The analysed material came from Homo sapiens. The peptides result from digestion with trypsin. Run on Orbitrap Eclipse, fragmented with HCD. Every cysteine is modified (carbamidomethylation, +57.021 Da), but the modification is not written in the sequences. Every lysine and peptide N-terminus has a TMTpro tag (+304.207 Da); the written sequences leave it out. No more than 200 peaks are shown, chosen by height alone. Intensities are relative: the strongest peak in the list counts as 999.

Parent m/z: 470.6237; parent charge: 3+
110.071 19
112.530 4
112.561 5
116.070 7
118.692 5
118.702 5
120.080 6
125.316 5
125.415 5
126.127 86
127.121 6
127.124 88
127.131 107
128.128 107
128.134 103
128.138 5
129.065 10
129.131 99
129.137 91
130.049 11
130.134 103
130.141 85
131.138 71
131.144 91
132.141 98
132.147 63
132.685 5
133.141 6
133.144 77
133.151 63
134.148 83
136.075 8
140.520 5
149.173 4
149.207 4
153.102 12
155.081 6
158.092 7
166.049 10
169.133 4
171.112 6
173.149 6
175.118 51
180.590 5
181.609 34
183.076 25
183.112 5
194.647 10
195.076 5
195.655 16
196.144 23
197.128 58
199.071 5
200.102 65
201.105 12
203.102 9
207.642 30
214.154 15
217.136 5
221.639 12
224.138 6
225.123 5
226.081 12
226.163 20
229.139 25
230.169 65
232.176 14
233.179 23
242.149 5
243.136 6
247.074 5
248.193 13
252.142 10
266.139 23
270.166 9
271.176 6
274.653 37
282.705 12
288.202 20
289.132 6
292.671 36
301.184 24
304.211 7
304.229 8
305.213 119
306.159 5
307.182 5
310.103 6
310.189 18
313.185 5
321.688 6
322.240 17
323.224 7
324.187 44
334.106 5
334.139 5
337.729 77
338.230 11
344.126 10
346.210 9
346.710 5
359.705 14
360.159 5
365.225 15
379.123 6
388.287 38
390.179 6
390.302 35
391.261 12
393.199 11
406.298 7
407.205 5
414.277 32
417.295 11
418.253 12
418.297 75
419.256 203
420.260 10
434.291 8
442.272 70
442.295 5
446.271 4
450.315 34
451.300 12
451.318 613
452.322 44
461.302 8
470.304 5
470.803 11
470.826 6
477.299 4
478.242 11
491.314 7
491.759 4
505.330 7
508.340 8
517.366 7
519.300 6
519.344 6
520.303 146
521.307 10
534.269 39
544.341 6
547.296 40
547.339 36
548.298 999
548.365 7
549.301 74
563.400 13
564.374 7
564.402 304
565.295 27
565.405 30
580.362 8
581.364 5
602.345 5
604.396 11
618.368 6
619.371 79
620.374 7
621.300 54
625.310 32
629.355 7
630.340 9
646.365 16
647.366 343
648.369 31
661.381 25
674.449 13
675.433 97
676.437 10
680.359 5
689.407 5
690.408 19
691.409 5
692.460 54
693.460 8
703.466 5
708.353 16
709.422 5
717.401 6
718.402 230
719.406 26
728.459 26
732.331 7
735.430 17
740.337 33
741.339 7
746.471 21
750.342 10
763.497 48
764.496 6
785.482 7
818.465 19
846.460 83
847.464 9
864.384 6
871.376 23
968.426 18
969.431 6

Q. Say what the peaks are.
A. y1+ 451.318; y1++ 226.163; y2+ 564.402; y2++ 282.705; y3+ 692.460; y4+ 763.497; b1+ 419.256; b2+ 548.298; b3+ 647.366; b4+ 718.402; b5+ 846.460; y1-NH3+ 434.291; y3-H2O+ 674.449; y3-NH3+ 675.433; y4-NH3+ 746.471; b3-H2O+ 629.355; b3-NH3+ 630.340; a1+ 391.261; a2+ 520.303; a3+ 619.371; a4+ 690.408; a5+ 818.465; int(VA) 171.112; int(AQ) 200.102; int(QL-CO) 214.154; int(QL) 242.149; int(AQL) 313.185; intact tag 305.213; reporter 126.127; reporter 127.121; reporter 127.124; reporter 127.131; reporter 128.128; reporter 128.134; reporter 128.138; reporter 129.131; reporter 129.137; reporter 130.134; reporter 130.141; reporter 131.138; reporter 131.144; reporter 132.141; reporter 132.147; reporter 133.141; reporter 133.144; reporter 133.151; reporter 134.148; int(AQ) isotope 201.105; b1+ isotope 420.260; y1+ isotope 452.322; a2+ isotope 521.307; b2+ isotope 549.301; y2+ isotope 565.405; a3+ isotope 620.374; b3+ isotope 648.369; y3-NH3+ isotope 676.437; a4+ isotope 691.409; y3+ isotope 693.460; b4+ isotope 719.406; y4+ isotope 764.496; b5+ isotope 847.464

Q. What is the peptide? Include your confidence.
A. NEVAQLK - confident, 99%